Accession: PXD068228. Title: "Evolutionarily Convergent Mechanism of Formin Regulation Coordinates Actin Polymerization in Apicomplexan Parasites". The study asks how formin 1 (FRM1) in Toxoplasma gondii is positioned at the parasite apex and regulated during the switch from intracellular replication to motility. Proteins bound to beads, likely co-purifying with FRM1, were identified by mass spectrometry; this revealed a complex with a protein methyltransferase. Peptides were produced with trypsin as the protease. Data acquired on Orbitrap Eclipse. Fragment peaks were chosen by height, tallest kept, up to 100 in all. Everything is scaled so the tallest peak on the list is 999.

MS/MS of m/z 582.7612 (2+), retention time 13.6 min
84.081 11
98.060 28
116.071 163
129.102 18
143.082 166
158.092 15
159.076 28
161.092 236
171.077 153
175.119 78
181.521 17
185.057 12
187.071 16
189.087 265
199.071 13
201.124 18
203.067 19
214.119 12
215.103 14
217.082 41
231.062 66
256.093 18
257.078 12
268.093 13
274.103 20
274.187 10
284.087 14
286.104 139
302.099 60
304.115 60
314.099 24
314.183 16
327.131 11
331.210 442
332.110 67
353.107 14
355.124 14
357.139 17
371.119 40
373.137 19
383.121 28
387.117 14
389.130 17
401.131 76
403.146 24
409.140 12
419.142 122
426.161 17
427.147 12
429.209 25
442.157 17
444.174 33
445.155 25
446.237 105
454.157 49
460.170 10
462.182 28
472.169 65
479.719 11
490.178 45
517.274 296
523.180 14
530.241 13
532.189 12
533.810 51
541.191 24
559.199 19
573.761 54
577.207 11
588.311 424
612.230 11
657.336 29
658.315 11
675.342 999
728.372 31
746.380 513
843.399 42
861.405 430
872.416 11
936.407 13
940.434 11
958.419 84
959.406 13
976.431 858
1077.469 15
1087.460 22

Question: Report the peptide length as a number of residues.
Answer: Residue count: 12.

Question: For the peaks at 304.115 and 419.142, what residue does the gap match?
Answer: That is a gap of 115.027, so it matches aspartate (D) (residue mass 115.027).

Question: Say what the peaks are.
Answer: 175.119 (y1 +R); 274.187 (y2 +V); 331.210 (y3 +G); 446.237 (y4 +D); 517.274 (y5 +A); 588.311 (y6 +A); 675.342 (y7 +S); 746.380 (y8 +A); 861.405 (y9 +D); 976.431 (y10 +D); 189.087 (b2 +ST); 304.115 (b3 +D); 419.142 (b4 +D); 490.178 (b5 +A); 577.207 (b6 +S); 158.092 (y1-NH3); 314.183 (y3-NH3); 429.209 (y4-NH3); 657.336 (y7-H2O); 658.315 (y7-NH3); 728.372 (y8-H2O); 843.399 (y9-H2O); 958.419 (y10-H2O); 959.406 (y10-NH3); 479.719 (y10-H2O 2+); 530.241 (y11-H2O 2+); 171.077 (b2-H2O); 286.104 (b3-H2O); 401.131 (b4-H2O); 472.169 (b5-H2O); 559.199 (b6-H2O); 161.092 (a2); 462.182 (a5); 573.761 (p-H2O 2+); 143.082 (int(AA)); 159.076 (int(AS)); 187.071 (int(DA)); 199.071 (int(TD-H2O)); 203.067 (int(DD-CO)); 217.082 (int(TD)); 231.062 (int(DD)); 256.093 (int(DAS-H2O)); 274.103 (int(DAS)); 302.099 (int(DDA)); 314.099 (int(TDD-H2O)); 332.110 (int(TDD)); 389.130 (int(DDAS)); 403.146 (int(TDDA))

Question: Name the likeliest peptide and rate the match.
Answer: STDDASAADGVR
Reliability: 0.99
Other contenders: nothing close

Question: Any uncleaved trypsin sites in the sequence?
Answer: No missed sites.

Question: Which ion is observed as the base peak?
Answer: Peak m/z 675.342 -> y7: the last 7 residues (SAADGVR), charge 1+.

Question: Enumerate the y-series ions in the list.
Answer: y1, y2, y3, y4, y5, y6, y7, y8, y9 and y10.